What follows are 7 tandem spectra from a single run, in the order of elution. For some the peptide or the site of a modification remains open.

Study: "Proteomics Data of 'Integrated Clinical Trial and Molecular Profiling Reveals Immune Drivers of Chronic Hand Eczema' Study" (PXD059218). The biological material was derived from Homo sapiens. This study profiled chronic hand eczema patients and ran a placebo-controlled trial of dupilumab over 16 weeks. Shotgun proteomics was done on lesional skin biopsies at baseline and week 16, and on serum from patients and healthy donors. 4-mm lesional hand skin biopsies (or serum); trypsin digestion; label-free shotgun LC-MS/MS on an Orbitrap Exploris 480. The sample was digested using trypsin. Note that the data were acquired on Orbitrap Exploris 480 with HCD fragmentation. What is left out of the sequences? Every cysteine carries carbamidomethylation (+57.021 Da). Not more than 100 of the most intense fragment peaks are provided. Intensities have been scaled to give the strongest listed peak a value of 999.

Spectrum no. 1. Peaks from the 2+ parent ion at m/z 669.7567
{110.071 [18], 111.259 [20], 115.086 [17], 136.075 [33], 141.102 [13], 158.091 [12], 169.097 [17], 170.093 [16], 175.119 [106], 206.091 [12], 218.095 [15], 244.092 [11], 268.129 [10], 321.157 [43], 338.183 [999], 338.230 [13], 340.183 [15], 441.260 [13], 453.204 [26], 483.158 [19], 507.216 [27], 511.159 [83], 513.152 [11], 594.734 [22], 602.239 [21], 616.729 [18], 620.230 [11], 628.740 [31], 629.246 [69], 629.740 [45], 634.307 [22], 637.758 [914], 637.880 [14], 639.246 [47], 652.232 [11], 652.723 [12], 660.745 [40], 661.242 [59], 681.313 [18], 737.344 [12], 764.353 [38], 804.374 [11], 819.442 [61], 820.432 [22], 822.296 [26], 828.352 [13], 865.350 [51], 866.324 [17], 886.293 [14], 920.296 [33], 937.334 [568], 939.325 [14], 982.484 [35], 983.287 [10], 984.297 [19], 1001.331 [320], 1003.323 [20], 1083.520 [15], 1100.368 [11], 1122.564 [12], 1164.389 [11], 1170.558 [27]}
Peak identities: y1 = 175.119, y2 = 338.183, y3 = 453.204, y5 = 681.313, y6 = 828.352, b4 = 511.159, b7 = 886.293, b8 = 1001.331, b9 = 1164.389, y1-NH3 = 158.091, y2-NH3 = 321.157, y6-CH4SO = 764.353, b8-CH4SO = 937.334, b8-NH3 = 984.297, a2 = 218.095, a4 = 483.158, precursor-CH4SO^2+ = 637.758, precursor-H2O^2+ = 660.745, precursor-NH3^2+ = 661.242, imm. Y = 136.075
Candidates, best first:
- NMQDM(ox)VEDYR + a sodium ion in place of a proton (+21.982 Da) (site open) - highly likely
Species: Homo sapiens

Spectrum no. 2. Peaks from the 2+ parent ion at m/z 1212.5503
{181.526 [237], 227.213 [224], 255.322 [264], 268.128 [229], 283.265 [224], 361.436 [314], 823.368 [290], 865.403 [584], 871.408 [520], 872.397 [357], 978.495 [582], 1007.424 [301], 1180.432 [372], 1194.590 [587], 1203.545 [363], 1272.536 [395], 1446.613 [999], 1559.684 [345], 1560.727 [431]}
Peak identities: y8 = 823.368, y12 = 1272.536, y14 = 1446.613, y15 = 1559.684, b8 = 865.403, b9 = 978.495, precursor-H2O^2+ = 1203.545
Candidates, best first:
- LLEGEDAHLSSSQFSSGSQSSRD - about even

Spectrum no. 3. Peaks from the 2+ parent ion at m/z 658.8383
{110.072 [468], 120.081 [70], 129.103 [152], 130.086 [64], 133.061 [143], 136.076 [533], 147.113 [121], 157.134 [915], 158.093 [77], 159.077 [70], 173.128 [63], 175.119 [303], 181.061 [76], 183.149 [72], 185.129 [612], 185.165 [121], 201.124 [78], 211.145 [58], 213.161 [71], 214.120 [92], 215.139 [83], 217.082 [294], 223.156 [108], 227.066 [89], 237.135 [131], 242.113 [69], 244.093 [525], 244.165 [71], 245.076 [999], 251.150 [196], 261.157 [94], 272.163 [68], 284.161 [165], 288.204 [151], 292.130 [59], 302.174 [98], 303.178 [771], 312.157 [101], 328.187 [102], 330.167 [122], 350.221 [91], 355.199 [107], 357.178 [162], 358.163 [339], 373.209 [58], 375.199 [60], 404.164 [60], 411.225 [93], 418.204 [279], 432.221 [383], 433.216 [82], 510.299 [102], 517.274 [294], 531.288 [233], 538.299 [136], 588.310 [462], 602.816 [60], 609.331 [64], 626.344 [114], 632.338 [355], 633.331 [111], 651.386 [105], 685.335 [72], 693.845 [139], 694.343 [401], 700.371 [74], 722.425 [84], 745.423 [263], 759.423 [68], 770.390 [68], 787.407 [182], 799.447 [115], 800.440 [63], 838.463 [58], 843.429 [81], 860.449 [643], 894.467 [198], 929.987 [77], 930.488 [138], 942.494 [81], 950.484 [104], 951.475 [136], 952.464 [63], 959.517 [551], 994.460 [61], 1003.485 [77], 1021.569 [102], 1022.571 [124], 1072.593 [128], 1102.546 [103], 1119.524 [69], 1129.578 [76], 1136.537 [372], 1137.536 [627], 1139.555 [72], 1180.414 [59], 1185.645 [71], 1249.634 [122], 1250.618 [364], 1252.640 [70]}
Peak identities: y1 = 147.113, y2 = 261.157, y3 = 375.199, y4 = 432.221, y5 = 531.288, y6 = 632.338, y7 = 745.423, y7^2+ = 373.209, y8 = 860.449, y9 = 959.517, y10 = 1072.593, b2 = 245.076, b3 = 358.163, b6 = 685.335, b9 = 942.494, y1-H2O = 129.103, y1-NH3 = 130.086, y8-NH3 = 843.429, b2-H2O = 227.066, a2 = 217.082, a3 = 330.167, int IVD = 328.187
Candidates, best first:
- DQ(deam)IVDLTVGNNK - highly likely
Molecular formula: C55H93N15O22
Theoretical neutral mass: 1315.6620 Da
Species: Homo sapiens

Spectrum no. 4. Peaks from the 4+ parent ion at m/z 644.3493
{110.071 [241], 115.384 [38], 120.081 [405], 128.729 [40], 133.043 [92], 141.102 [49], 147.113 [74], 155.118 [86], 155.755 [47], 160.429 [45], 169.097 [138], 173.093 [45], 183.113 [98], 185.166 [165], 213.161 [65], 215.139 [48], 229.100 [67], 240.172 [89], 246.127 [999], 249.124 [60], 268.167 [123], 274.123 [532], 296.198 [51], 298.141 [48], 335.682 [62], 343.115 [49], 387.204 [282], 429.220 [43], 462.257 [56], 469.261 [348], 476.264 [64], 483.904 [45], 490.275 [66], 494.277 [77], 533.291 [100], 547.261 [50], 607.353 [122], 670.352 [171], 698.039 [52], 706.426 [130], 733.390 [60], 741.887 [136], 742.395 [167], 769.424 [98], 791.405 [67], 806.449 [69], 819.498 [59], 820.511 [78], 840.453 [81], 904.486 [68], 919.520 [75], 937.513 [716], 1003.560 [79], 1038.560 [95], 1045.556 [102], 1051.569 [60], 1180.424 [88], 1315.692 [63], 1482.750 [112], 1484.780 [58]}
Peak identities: y1 = 147.113, y4 = 462.257, y5 = 533.291, y6 = 670.352, y6^2+ = 335.682, y7 = 769.424, y8 = 840.453, y9 = 937.513, y9^2+ = 469.261, y10 = 1038.560, y14 = 1482.750, y14^2+ = 741.887, b2 = 274.123, b3 = 387.204, b9^2+ = 490.275, a1 = 133.043, a2 = 246.127, int PA-CO = 141.102, int PA = 169.097, int LV-CO = 185.166, int LV = 213.161, int TL = 215.139, int FT = 249.124, int PAV = 268.167, int PAE = 298.141, int PAVHA = 476.264, imm. H = 110.071, imm. F = 120.081, y14^2+ iso1 = 742.395
Candidates, best first:
- CLLVTLAAHLPAEFTPAVHASLDK - almost certain
Molecular formula: C117H188N30O33S
Theoretical neutral mass: 2573.3676 Da
Species: Homo sapiens

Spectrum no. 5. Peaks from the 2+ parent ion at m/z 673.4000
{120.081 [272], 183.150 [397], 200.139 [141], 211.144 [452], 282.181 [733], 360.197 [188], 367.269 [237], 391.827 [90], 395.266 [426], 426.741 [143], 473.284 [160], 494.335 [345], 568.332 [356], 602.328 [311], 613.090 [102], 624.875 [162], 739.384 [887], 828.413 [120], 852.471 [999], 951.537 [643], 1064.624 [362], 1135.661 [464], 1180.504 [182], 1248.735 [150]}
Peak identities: y4 = 360.197, y5 = 473.284, y6 = 602.328, y7 = 739.384, y8 = 852.471, y8^2+ = 426.741, y9 = 951.537, y10 = 1064.624, y11 = 1135.661, y11^2+ = 568.332, y12 = 1248.735, y12^2+ = 624.875, b2 = 211.144, b3 = 282.181, b4 = 395.266, b5 = 494.335, a2 = 183.150, a4 = 367.269
Candidates, best first:
- PLALVLHELGAGR - almost certain
Molecular formula: C61H104N18O16
Theoretical neutral mass: 1344.7878 Da
Species: Homo sapiens

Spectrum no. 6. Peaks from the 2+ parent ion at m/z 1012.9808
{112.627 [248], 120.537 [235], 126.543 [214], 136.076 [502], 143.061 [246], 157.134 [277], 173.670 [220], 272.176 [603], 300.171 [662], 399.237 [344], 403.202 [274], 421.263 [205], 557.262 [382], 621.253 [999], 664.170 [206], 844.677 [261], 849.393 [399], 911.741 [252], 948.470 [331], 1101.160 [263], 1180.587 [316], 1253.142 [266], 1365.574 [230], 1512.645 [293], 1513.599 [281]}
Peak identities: y5 = 621.253, y11 = 1365.574, y12 = 1512.645, b2 = 300.171, b3 = 399.237, a2 = 272.176
Candidates, best first:
- WLVLFCDEINLPDM(ox)DK picked at isotope +1 - more likely than not
- WLVLFCDEINLP(ox)DMDK picked at isotope +1 - less likely
Species: Homo sapiens

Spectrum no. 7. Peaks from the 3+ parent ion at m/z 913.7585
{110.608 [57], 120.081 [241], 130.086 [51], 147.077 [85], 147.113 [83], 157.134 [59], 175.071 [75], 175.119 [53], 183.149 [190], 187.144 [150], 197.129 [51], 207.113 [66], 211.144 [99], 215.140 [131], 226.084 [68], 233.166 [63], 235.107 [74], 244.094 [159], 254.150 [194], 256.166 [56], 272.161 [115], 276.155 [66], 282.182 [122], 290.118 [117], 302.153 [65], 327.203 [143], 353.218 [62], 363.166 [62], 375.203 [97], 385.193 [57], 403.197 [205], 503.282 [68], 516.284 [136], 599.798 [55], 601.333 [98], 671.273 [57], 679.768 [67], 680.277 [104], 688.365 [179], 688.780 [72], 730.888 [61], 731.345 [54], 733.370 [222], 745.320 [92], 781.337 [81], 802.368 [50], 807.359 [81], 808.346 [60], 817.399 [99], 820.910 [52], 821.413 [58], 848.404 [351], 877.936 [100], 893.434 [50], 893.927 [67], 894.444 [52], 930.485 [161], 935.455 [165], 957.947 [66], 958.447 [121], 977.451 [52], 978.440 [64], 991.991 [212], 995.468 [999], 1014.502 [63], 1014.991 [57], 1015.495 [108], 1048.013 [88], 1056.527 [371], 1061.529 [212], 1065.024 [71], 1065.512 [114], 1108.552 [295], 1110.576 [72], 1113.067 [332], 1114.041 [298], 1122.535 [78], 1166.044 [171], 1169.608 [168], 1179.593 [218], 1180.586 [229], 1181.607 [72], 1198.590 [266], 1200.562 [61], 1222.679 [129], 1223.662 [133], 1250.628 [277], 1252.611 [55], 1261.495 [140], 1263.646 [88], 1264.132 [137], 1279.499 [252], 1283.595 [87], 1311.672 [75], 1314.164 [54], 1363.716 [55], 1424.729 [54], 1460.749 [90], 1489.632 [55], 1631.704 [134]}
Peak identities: y1 = 147.113, y2 = 276.155, y4 = 503.282, y6 = 733.370, y7 = 848.404, y8 = 995.468, y9 = 1108.552, y10 = 1179.593, y11 = 1250.628, y12 = 1363.716, y13 = 1460.749, y13^2+ = 730.888, y16^2+ = 893.434, y17^2+ = 957.947, y18^2+ = 1014.502, y19^2+ = 1065.024, y20^2+ = 1122.535, y21^2+ = 1166.044, b2 = 175.071, b12 = 1279.499, b14 = 1489.632, b16 = 1631.704, y1-NH3 = 130.086, y8-H2O = 977.451, y8-NH3 = 978.440, b3-H2O = 244.094, b8-H2O = 807.359, b12-H2O = 1261.495, a2 = 147.077, int IAA = 256.166, int PIA = 282.182, int PIAA = 353.218, imm. F = 120.081, y17^2+ iso1 = 958.447, y10 iso1 = 1180.586
Candidates, best first:
- SSSFSDTLEESSPIAAIFDTENLEK plus a sodium ion in place of a proton (+21.982 Da), site not determined - highly likely
Species: Homo sapiens